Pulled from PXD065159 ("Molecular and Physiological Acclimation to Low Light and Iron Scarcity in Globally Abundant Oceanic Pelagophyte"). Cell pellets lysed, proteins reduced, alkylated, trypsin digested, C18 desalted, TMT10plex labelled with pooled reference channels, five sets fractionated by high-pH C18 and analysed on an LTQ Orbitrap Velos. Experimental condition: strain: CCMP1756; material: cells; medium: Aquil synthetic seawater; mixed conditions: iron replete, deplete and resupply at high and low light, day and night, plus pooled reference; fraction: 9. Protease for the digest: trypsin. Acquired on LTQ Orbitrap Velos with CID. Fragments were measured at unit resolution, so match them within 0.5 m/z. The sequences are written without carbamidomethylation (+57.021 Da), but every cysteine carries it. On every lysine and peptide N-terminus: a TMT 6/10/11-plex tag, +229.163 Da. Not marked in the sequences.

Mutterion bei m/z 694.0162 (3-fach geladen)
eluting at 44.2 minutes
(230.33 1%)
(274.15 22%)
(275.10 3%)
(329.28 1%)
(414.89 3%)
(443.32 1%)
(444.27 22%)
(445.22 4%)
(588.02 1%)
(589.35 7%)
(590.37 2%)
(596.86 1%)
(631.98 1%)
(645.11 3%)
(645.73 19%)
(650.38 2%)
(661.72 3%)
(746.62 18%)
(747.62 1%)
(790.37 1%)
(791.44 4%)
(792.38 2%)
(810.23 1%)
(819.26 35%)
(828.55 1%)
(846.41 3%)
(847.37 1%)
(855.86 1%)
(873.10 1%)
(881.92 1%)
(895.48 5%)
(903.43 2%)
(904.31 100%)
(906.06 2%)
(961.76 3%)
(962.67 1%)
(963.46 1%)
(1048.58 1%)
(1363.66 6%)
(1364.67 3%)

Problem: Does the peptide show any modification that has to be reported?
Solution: The answer is no.

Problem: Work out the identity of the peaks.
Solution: y2 (274.15), y5 (589.35), y7 (791.44), y9 (963.46), y15^2 (819.26), b1 (329.28), b2 (444.27), b5^2 (414.89), b10^2 (645.73), b12^2 (746.62), b14^2 (846.41), b15^2 (904.31), b2 iso1 (445.22), y5 iso1 (590.37), y7 iso1 (792.38)

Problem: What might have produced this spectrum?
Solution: {"VDLRDTSTGDSDSLDVR": "near certain"}

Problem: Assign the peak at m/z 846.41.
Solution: Peak m/z 846.41 -> b14^2: the first 14 residues (VDLRDTSTGDSDSL), charge 2+.

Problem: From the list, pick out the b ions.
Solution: b1, b2, b5, b10, b12, b14 and b15.

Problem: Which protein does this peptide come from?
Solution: Thioredoxin domain-containing protein (PECAL_6P18010, A0A8J2X4E4), residues 493 to 509.